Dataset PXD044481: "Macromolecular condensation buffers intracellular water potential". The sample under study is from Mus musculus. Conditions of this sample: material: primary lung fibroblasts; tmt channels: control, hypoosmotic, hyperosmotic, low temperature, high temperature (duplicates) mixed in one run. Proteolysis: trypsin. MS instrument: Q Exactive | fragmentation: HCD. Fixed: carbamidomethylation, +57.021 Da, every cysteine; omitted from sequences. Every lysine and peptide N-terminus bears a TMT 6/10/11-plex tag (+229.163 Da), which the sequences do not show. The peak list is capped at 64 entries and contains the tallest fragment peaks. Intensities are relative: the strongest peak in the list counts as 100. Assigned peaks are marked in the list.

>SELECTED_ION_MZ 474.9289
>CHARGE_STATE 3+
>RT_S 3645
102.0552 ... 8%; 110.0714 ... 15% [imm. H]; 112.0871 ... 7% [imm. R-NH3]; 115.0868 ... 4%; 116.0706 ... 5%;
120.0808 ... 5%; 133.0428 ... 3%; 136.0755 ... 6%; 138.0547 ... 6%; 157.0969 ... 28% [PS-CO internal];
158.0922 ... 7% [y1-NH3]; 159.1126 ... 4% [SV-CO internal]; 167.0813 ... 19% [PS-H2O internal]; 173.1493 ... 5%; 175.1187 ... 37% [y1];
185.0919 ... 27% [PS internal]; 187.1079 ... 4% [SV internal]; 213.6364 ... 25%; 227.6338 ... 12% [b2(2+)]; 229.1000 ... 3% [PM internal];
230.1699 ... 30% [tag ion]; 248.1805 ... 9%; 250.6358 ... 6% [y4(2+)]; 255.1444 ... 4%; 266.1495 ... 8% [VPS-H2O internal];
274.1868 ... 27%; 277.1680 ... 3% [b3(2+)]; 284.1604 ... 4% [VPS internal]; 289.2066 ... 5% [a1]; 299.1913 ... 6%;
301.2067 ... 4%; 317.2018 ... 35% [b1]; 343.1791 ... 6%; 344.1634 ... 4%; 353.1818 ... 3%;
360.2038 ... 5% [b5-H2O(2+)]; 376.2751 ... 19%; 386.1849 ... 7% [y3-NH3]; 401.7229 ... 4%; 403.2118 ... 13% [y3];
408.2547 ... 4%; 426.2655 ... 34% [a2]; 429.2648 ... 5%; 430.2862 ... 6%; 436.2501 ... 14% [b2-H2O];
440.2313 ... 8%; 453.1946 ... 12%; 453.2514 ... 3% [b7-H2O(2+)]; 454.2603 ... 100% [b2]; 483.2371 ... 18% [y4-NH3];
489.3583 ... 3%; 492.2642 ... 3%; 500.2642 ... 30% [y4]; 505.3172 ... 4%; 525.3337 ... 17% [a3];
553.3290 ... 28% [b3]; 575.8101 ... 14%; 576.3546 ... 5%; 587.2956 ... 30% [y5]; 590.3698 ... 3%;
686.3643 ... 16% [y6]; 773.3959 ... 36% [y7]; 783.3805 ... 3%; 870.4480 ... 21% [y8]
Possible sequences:
#1 SHVPSVSPPMR | 99%
Modified residues: only the fixed ones
Molecular formula: C59[13C]4H104N17[15N]O17S
Calculated mass: 1421.7652 Da
Precursor error: -0.2 ppm
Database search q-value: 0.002
From protein: Basement membrane-specific heparan sulfate proteoglycan core protein (Hspg2, E9PZ16)
Protein positions: 2621-2631
Stretches of unproven order: P9-M10